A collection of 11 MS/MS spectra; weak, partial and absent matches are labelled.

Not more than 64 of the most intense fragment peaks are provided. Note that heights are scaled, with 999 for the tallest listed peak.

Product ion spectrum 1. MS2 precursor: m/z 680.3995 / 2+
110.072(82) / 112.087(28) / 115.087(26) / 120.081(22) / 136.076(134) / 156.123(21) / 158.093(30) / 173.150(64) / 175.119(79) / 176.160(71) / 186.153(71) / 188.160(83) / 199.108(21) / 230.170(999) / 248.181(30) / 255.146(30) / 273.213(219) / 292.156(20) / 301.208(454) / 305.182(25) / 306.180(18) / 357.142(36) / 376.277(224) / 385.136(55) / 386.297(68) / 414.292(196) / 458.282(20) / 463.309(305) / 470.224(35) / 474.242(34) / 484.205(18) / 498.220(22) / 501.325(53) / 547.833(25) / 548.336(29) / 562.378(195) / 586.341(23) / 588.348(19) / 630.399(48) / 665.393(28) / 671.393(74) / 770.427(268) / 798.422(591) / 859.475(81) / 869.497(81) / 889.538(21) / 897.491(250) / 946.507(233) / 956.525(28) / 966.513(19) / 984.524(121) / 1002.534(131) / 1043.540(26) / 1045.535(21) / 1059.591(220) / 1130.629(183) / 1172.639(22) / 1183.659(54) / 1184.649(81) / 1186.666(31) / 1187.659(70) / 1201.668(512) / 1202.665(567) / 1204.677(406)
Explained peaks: 376.28 y1 +K(+229.16) | 463.31 y2 +S | 562.38 y3 +V | 859.48 y6 +D(-18.01)AE | 946.51 y7 +S | 1059.59 y8 +L | 301.21 b1 +(+229.16)-A | 414.29 b2 +L | 501.33 b3 +S | 798.42 b6 +D(-18.01)AE | 897.49 b7 +V | 984.52 b8 +S | 966.51 b8-H2O | 273.21 a1 | 386.30 a2 | 770.43 a6 | 869.50 a7 | 956.53 a8 | 671.39 p-H2O^2 | 385.14 int SD(-18.01)AE | 230.17 intact tag
ID: (+229.16)-ALSD(-18.01)AEVSK(+229.16)
Certainty: more likely than not
Other candidates: (+229.16)-ALSDAE(-18.01)VSK(+229.16) - less likely
Protein match: Heat shock 70 kDa protein cognate 5 (Hsc70-5, P29845) | Organism: Drosophila melanogaster | Observed mass: 1358.784 Da

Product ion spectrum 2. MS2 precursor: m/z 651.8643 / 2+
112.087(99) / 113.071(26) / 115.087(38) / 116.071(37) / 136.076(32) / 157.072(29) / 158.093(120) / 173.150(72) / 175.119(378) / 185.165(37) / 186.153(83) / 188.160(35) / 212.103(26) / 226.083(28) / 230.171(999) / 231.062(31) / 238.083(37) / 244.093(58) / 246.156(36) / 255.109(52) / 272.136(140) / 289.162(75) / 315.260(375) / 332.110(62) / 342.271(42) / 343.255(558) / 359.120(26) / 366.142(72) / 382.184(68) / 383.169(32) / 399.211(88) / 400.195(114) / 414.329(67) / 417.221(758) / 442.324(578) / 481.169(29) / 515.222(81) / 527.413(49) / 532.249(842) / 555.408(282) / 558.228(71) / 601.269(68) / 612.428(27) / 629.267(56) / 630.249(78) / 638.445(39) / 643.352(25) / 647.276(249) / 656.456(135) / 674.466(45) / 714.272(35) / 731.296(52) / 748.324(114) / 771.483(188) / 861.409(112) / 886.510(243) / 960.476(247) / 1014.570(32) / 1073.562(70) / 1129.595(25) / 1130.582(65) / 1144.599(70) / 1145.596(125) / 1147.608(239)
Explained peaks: 175.12 y1 +R | 289.16 y2 +N | 417.22 y3 +Q | 532.25 y4 +D | 647.28 y5 +N(+0.98) | 748.32 y6 +T | 861.41 y7 +I | 960.48 y8 +V | 343.26 b1 +(+229.16)-I | 442.32 b2 +V | 555.41 b3 +I | 656.46 b4 +T | 771.48 b5 +N(+0.98) | 886.51 b6 +D | 1014.57 b7 +Q | 158.09 y1-NH3 | 272.14 y2-NH3 | 399.21 y3-H2O | 400.20 y3-NH3 | 515.22 y4-NH3 | 629.27 y5-H2O | 630.25 y5-NH3 | 731.30 y6-NH3 | 638.45 b4-H2O | 315.26 a1 | 414.33 a2 | 527.41 a3 | 643.35 p-NH3^2 | 231.06 int N(+0.98)D | 244.09 int DQ | 332.11 int TN(+0.98)D | 359.12 int N(+0.98)DQ | 112.09 immonium R-NH3 | 230.17 intact tag
ID: (+229.16)-IVITN(+0.98)DQNR
Certainty: almost certain
Cleavages seen: 8 of 8 | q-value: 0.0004 | Observed mass: 1301.714 Da

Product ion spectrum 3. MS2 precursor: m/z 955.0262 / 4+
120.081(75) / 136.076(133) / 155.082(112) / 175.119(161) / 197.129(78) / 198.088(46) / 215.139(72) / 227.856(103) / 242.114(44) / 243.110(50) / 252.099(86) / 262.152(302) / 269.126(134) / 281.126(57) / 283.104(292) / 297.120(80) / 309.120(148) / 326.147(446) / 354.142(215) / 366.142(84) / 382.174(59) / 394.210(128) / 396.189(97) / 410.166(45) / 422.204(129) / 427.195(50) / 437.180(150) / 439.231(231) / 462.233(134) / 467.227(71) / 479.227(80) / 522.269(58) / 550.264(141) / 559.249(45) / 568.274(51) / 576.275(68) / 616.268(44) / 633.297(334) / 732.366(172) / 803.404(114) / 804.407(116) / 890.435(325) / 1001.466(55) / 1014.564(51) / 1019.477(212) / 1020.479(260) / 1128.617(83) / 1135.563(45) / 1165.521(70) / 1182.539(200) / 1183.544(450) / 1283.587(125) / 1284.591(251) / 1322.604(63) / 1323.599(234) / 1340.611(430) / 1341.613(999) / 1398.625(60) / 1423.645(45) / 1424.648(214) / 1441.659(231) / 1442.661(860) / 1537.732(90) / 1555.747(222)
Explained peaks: 175.12 y1 +R | 136.08 immonium Y
ID: (+229.16)-ELSSIAEDVIIVTSSLTK(+229.16)DM(+15.99)TGK(+229.16)EDLYR
Certainty: about even
Other candidates: (+229.16)-TIQNNLLDNSK(+229.16)QEAIDVLLVGSTLSSELADR selected as M+2 - less likely
Observed mass: 3816.076 Da

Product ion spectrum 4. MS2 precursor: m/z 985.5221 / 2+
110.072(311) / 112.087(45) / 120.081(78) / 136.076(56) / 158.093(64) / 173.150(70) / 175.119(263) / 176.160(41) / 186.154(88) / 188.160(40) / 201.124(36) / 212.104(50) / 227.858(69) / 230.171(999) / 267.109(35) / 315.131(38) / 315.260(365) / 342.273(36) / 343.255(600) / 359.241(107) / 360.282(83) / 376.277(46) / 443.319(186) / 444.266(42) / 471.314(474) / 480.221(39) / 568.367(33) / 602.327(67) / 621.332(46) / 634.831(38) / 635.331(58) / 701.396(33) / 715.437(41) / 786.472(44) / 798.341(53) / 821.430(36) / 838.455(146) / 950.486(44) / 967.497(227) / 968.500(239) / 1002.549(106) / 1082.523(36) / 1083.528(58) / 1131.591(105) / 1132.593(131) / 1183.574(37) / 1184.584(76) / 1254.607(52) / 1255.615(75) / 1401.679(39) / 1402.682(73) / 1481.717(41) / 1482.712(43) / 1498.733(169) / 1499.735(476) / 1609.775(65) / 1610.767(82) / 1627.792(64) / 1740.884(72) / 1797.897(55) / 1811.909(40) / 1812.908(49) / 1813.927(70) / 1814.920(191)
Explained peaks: 175.12 y1 +R | 359.24 y3 +AL | 602.33 y5 +NE | 701.40 y6 +V | 838.46 y7 +H | 967.50 y8 +E | 1082.52 y9 +D | 1183.57 y10 +T | 1254.61 y11 +A | 1401.68 y12 +F | 1498.73 y13 +P | 343.26 b1 +(+229.16)-L | 471.31 b2 +Q | 568.37 b3 +P | 715.44 b4 +F | 786.47 b5 +A | 1002.55 b7 +TD | 1131.59 b8 +E | 634.83 b9^2 +H | 158.09 y1-NH3 | 821.43 y7-NH3 | 1481.72 y13-NH3 | 1609.78 y14-NH3 | 315.26 a1 | 443.32 a2 | 267.11 int EH | 315.13 int NEA | 480.22 int EHVN | 110.07 immonium H | 112.09 immonium R-NH3 | 120.08 immonium F | 230.17 intact tag | 635.33 b9^2 M+1 | 968.50 y8 M+1 | 1083.53 y9 M+1 | 1132.59 b8 M+1 | 1184.58 y10 M+1 | 1255.62 y11 M+1 | 1402.68 y12 M+1 | 1482.71 y13-NH3 M+1 | 1499.74 y13 M+1 | 1610.77 y14-NH3 M+1
ID: (+229.16)-LQPFATDEHVNEALR selected as M+1
Certainty: almost certain
Cleavages seen: 12 of 14 | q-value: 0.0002 | Protein match: DNA replication licensing factor Mcm5 (Mcm5, Q9VGW6) | Organism: Drosophila melanogaster | Observed mass: 1969.030 Da (M+1 peak)

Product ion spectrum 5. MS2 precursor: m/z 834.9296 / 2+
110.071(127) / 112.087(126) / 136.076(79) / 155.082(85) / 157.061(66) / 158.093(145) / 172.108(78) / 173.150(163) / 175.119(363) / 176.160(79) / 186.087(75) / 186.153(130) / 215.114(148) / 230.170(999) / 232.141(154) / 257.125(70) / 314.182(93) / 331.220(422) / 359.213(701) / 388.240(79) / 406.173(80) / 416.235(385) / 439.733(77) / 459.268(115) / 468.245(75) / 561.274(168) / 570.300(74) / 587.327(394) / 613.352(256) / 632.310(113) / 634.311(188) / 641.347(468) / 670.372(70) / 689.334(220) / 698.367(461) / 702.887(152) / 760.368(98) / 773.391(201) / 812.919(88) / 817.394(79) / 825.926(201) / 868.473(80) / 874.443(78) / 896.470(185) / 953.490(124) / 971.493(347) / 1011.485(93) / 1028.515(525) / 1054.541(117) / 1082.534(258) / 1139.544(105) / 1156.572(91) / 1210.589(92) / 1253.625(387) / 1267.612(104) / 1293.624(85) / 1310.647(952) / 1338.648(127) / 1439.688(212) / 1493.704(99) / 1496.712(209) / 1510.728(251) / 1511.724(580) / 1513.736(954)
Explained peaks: 175.12 y1 +R | 232.14 y2 +G | 459.27 y5 +GAV | 587.33 y6 +Q | 773.39 y8 +GE | 874.44 y9 +T | 971.49 y10 +P | 1028.52 y11 +G | 1156.57 y12 +Q | 1253.63 y13 +P | 1310.65 y14 +G | 359.21 b1 +(+229.16)-E | 416.24 b2 +G | 641.35 b4 +PQ | 698.37 b5 +G | 896.47 b7 +PT | 953.49 b8 +G | 1082.53 b9 +E | 1210.59 b10 +Q | 1267.61 b11 +G | 1338.65 b12 +A | 158.09 y1-NH3 | 215.11 y2-NH3 | 314.18 y3-NH3 | 570.30 y6-NH3 | 1011.49 y11-NH3 | 1139.54 y12-NH3 | 1293.62 y14-NH3 | 331.22 a1 | 388.24 a2 | 613.35 a4 | 670.37 a5 | 868.47 a7 | 1054.54 a9 | 825.93 p-H2O^2 | 155.08 int GP | 186.09 int QG | 257.13 int QGA | 112.09 immonium R-NH3 | 230.17 intact tag
ID: (+229.16)-EGPQGPTGEQGAVGR
Certainty: almost certain
Cleavages seen: 14 of 14 | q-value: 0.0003 | Observed mass: 1667.845 Da

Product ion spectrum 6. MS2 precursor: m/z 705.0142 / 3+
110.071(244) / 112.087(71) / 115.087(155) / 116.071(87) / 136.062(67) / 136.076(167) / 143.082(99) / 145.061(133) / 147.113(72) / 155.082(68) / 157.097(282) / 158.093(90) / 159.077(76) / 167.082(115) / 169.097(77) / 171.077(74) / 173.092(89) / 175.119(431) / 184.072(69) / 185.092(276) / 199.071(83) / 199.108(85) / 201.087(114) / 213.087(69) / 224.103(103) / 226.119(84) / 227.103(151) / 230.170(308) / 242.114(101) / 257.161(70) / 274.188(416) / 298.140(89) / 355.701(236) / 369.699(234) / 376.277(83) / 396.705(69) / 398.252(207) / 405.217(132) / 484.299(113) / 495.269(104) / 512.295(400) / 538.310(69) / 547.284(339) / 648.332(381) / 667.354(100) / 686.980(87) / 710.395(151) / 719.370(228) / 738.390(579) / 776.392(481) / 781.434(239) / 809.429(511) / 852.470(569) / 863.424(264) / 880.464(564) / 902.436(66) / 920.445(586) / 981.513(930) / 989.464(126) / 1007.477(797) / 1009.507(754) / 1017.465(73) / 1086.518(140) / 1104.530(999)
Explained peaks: 175.12 y1 +R | 274.19 y2 +V | 547.28 y5 +GSE | 648.33 y6 +T | 719.37 y7 +A | 776.39 y8 +G | 863.42 y9 +S | 920.45 y10 +G | 1007.48 y11 +S | 1104.53 y12 +P | 398.25 b4 | 512.30 b5 +N | 738.39 b7 +PE | 369.70 b7^2 | 809.43 b8 +A | 405.22 b8^2 | 880.46 b9 +A | 1009.51 b10 +E | 158.09 y1-NH3 | 257.16 y2-NH3 | 902.44 y10-H2O | 989.46 y11-H2O | 1086.52 y12-H2O | 495.27 b5-NH3 | 396.71 b8-NH3^2 | 484.30 a5 | 710.40 a7 | 781.43 a8 | 852.47 a9 | 981.51 a10 | 115.09 int AA-CO | 143.08 int AA | 145.06 int SG | 155.08 int AT-H2O | 157.10 int PS-CO | 159.08 int TG | 167.08 int PS-H2O | 173.09 int AT | 185.09 int PS | 199.11 int PE-CO | 201.09 int EA | 224.10 int PSG-H2O | 227.10 int PE | 242.11 int PSG | 298.14 int PEA | 112.09 immonium R-NH3
ID: AGLRNPEAAEPSGSGATGSEVR
Certainty: almost certain
Cleavages seen: 15 of 21 | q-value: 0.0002 | Protein match: Puff-specific protein Bx42 (Bx42, P39736) | Organism: Drosophila melanogaster | Observed mass: 2112.021 Da

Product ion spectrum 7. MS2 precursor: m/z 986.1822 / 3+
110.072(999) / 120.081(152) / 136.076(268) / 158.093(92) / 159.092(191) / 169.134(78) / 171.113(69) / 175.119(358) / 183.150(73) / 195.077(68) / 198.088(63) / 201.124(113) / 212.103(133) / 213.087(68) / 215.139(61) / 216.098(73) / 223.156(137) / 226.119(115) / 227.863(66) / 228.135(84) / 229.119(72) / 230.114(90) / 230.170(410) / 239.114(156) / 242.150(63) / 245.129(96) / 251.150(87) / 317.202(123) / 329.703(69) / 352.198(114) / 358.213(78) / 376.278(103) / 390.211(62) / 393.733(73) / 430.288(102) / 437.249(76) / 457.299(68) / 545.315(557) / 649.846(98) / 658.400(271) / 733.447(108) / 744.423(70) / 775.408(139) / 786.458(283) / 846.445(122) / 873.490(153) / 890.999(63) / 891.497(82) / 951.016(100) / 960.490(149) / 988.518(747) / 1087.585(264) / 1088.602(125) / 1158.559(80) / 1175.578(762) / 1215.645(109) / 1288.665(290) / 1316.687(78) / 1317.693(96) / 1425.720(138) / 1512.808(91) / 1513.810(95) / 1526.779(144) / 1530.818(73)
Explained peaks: 175.12 y1 +R | 390.21 y4 +GSA | 775.41 y8 | 846.45 y9 +A | 960.49 y10 +N | 1175.58 y12 +SQ | 1288.67 y13 +I | 1425.72 y14 +H | 1526.78 y15 +T | 317.20 b1 +(+229.16)-S | 430.29 b2 +L | 545.32 b3 +D | 658.40 b4 +L | 786.46 b5 +Q | 873.49 b6 +S | 988.52 b7 +D | 1087.59 b8 +V | 1215.65 b9 +Q | 1316.69 b10 +T | 1530.82 b12 +LT | 158.09 y1-NH3 | 1158.56 y12-NH3 | 1512.81 b12-H2O | 1513.81 b12-NH3 | 171.11 int LG | 198.09 int QS-H2O | 201.12 int IS | 212.10 int QT-H2O | 215.14 int TL | 216.10 int QS | 223.16 int HI-CO | 228.14 int VQ | 229.12 int LD | 230.11 int QT | 239.11 int TH | 242.15 int LQ | 251.15 int HI | 352.20 int LTH | 110.07 immonium H | 230.17 intact tag | 1317.69 b10 M+1
ID: (+229.16)-SLDLQSDVQTLTHISQNAGQSLGSAR selected as M+1
Certainty: almost certain
Cleavages seen: 19 of 25 | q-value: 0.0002 | Observed mass: 2955.525 Da (M+1 peak)

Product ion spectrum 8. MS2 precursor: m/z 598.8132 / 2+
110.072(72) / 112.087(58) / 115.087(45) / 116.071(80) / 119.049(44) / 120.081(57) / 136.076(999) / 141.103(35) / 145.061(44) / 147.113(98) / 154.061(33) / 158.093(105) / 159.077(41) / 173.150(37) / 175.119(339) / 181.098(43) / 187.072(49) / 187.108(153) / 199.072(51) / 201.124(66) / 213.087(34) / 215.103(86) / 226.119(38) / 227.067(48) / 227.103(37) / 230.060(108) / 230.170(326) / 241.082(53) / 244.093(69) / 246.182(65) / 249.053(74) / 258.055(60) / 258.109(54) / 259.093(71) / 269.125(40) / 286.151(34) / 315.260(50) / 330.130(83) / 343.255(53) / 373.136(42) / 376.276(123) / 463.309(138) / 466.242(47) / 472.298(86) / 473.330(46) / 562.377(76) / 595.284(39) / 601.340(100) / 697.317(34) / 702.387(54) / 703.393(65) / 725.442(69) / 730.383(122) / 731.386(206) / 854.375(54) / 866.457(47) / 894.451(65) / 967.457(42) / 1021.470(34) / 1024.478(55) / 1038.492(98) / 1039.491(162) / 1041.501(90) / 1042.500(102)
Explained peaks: 175.12 y1 +R | 466.24 y3 +YQ | 595.28 y4 +E | 343.26 b1 +(+229.16)-L | 472.30 b2 +E | 601.34 b3 +E | 730.38 b4 +E | 158.09 y1-NH3 | 286.15 y2-NH3 | 315.26 a1 | 702.39 a4 | 112.09 immonium R-NH3 | 136.08 immonium Y | 230.17 intact tag | 703.39 a4 M+1 | 731.39 b4 M+1
ID: (+229.16)-LEEEYQR selected as M+1
Certainty: highly likely
Cleavages seen: 5 of 6 | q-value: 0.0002 | Observed mass: 1195.612 Da (M+1 peak)

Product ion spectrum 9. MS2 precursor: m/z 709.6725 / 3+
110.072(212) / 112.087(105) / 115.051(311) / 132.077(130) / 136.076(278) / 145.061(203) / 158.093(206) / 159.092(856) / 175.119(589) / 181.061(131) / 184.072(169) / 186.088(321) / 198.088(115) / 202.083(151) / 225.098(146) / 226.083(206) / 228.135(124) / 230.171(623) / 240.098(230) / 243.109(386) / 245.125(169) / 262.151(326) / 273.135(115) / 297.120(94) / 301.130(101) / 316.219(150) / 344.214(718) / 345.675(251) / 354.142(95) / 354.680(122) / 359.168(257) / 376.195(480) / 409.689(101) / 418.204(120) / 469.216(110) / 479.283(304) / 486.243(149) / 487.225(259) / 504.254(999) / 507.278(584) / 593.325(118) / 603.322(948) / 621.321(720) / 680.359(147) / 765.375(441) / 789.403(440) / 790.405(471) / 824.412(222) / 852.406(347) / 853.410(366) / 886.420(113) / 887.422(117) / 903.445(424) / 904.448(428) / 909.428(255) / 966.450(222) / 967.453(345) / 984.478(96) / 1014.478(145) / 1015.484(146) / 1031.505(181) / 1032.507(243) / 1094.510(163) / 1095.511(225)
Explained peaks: 175.12 y1 +R | 262.15 y2 +S | 376.20 y3 +N | 504.25 y4 +Q | 603.32 y5 +V | 789.40 y6 +W | 903.45 y7 +N | 1031.51 y8 +Q | 344.21 b1 +(+229.16)-N | 507.28 b2 +Y | 621.32 b3 +N | 765.38 b5 +SG | 852.41 b6 +S | 909.43 b7 +G | 966.45 b8 +G | 1094.51 b9 +Q | 158.09 y1-NH3 | 245.13 y2-NH3 | 359.17 y3-NH3 | 486.24 y4-H2O | 487.23 y4-NH3 | 886.42 y7-NH3 | 1014.48 y8-NH3 | 316.22 a1 | 479.28 a2 | 593.33 a3 | 824.41 a6 | 115.05 int GG | 145.06 int SG | 184.07 int NS-H2O | 186.09 int GQ | 202.08 int NS | 228.14 int VQ | 243.11 int QN | 273.14 int NW-CO | 301.13 int NW | 112.09 immonium R-NH3 | 136.08 immonium Y | 159.09 immonium W | 230.17 intact tag | 790.41 y6 M+1 | 853.41 b6 M+1 | 887.42 y7-NH3 M+1 | 904.45 y7 M+1 | 967.45 b8 M+1 | 1015.48 y8-NH3 M+1 | 1032.51 y8 M+1 | 1095.51 b9 M+1
ID: (+229.16)-NYNSGSGGQQNWVQNSR selected as M+2
Certainty: almost certain
Cleavages seen: 15 of 16 | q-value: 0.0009 | Observed mass: 2125.996 Da (M+2 peak)

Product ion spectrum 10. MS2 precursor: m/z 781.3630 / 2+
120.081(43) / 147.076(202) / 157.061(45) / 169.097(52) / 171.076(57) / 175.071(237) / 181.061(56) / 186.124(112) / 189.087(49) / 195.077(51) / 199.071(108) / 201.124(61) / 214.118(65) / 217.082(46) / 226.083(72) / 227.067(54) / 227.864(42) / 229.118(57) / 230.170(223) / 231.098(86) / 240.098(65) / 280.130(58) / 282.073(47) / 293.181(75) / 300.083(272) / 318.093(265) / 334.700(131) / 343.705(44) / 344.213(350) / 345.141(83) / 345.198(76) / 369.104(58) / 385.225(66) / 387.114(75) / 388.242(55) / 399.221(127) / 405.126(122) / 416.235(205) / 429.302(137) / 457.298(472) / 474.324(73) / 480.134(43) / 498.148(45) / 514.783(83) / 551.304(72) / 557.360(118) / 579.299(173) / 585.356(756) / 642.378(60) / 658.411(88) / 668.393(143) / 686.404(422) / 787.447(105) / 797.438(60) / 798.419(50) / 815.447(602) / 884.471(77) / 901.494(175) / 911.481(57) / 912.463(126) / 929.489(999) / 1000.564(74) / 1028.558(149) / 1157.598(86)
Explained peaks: 318.09 y3 +SD(-18.01)D | 405.13 y4 +S | 344.21 b1 +(+229.16)-N | 457.30 b2 +L | 585.36 b3 +Q | 686.40 b4 +T | 815.45 b5 +E | 929.49 b6 +N | 1028.56 b7 +V | 1157.60 b8 +E | 300.08 y3-H2O | 387.11 y4-H2O | 668.39 b4-H2O | 797.44 b5-H2O | 798.42 b5-NH3 | 911.48 b6-H2O | 912.46 b6-NH3 | 429.30 a2 | 557.36 a3 | 658.41 a4 | 787.45 a5 | 901.49 a6 | 1000.56 a7 | 147.08 int SS-CO | 157.06 int SS-H2O | 175.07 int SS | 186.12 int NV-CO | 189.09 int ES-CO | 199.07 int ES-H2O | 201.12 int VE-CO | 214.12 int NV | 217.08 int ES | 229.12 int VE | 231.10 int TE | 345.14 int TEN | 230.17 intact tag
ID: (+229.16)-NLQTENVESSD(-18.01)D
Certainty: about even
Other candidates: (+229.16)-NLQTENVESSDD(-18.01) - about even; (+229.16)-NLQTENVESS(-18.01)DD - less likely
Protein match: Large ribosomal subunit protein eL31 (RpL31, Q9V597) | Organism: Drosophila melanogaster | Observed mass: 1560.711 Da

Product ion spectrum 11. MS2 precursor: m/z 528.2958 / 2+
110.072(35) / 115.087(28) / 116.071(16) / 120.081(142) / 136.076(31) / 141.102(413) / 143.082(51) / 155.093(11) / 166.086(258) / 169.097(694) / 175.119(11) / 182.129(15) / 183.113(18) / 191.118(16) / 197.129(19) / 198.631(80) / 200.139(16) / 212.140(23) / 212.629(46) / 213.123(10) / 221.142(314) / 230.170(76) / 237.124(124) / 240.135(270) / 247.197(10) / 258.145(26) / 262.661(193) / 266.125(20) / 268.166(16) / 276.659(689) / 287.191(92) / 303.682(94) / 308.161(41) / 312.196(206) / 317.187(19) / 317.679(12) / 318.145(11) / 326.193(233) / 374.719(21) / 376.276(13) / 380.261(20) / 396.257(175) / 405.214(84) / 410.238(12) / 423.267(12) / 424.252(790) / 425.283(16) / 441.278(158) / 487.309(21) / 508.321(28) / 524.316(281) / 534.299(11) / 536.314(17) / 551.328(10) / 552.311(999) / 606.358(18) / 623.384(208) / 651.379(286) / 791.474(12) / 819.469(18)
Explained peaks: 166.09 y1 +F | 237.12 y2 +A | 308.16 y3 +A | 405.21 y4 +P | 287.19 b1 +(+229.16)-G | 424.25 b2 +H | 552.31 b3 +Q | 651.38 b4 +V | 326.19 b4^2 | 374.72 b5^2 +P | 819.47 b6 +A | 410.24 b6^2 | 534.30 b3-H2O | 317.19 b4-H2O^2 | 317.68 b4-NH3^2 | 396.26 a2 | 524.32 a3 | 623.38 a4 | 791.47 a6 | 115.09 int AA-CO | 141.10 int PA-CO | 143.08 int AA | 169.10 int PA | 197.13 int VP | 240.14 int PAA | 266.13 int HQ | 268.17 int VPA | 110.07 immonium H | 120.08 immonium F | 230.17 intact tag
ID: (+229.16)-GHQVPAAF
Certainty: almost certain
Cleavages seen: 7 of 7 | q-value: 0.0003 | Protein match: Dipeptidase B, isoform A (Dip-B, Q9VFQ9) | Organism: Drosophila melanogaster | Observed mass: 1054.577 Da

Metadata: The biological source of the sample is Drosophila melanogaster. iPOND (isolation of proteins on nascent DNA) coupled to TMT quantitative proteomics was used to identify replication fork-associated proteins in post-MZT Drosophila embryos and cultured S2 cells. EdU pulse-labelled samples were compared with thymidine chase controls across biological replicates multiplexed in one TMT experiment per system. Digestion protease: trypsin. MS2 fragmentation method: HCD.